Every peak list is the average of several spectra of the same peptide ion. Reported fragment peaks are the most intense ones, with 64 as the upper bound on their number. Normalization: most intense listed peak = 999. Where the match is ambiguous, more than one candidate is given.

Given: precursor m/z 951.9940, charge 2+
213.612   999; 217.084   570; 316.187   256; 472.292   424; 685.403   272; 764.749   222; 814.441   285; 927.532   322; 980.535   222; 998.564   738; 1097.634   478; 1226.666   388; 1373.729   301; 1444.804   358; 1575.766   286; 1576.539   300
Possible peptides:
1. SELEAFEVALENVRPTV [near certain, 99%]
Modified residues: none | Share of listed intensity explained: 72% | Backbone bonds with an ion: 11 of 16 | Taxon: Escherichia coli
Matched peaks:
b2	217.084
y3	316.187
y4	472.292
y6	685.403
y7	814.441
y8	927.532
y9-H2O	980.535
y9	998.564
y10	1097.634
y11	1226.666
y12	1373.729
y13	1444.804

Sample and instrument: Material from Escherichia coli was analysed. How were the ions fragmented? By HCD.